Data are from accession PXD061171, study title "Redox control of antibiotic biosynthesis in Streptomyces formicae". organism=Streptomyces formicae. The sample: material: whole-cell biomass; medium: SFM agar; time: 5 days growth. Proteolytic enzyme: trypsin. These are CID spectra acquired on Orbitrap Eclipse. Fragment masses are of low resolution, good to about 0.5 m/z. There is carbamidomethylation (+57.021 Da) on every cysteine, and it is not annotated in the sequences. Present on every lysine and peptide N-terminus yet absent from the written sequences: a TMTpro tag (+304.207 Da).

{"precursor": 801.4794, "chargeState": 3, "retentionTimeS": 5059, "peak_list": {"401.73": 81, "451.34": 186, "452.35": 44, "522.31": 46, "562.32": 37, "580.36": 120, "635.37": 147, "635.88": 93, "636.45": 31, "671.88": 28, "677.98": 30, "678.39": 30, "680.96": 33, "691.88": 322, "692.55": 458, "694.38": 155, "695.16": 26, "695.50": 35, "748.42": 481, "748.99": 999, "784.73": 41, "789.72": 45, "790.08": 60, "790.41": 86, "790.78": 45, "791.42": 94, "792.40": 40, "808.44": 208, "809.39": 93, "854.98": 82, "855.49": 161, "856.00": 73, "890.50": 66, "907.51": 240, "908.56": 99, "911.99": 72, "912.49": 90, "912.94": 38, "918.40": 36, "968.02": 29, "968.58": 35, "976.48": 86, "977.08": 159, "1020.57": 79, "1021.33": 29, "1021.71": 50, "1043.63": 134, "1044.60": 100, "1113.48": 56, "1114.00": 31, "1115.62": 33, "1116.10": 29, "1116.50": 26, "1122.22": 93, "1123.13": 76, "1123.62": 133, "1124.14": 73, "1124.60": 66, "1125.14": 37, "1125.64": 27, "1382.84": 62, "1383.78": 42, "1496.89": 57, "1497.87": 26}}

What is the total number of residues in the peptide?
A total of 16 residues.

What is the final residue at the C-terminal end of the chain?
The residue is lysine (K).

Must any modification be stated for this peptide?
None to report.

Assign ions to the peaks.
451.34 y1 | 580.36 y2 | 694.38 y3 | 808.44 y4 | 907.51 y5 | 1020.57 y6 | 401.73 b4++ | 1043.63 b7 | 522.31 b7++ | 635.37 b9++ | 1382.84 b10 | 691.88 b10++ | 748.42 b11++ | 855.49 b13++ | 912.49 b14++ | 976.48 b15++ | 790.41 y4-H2O | 791.42 y4-NH3 | 890.50 y5-NH3 | 1115.62 y7-H2O | 452.35 y1 13C | 792.40 y4-NH3 13C | 809.39 y4 13C | 908.56 y5 13C | 1044.60 b7 13C | 1383.78 b10 13C

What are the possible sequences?
* RLLDLGAPEIIVNNEK | 0.99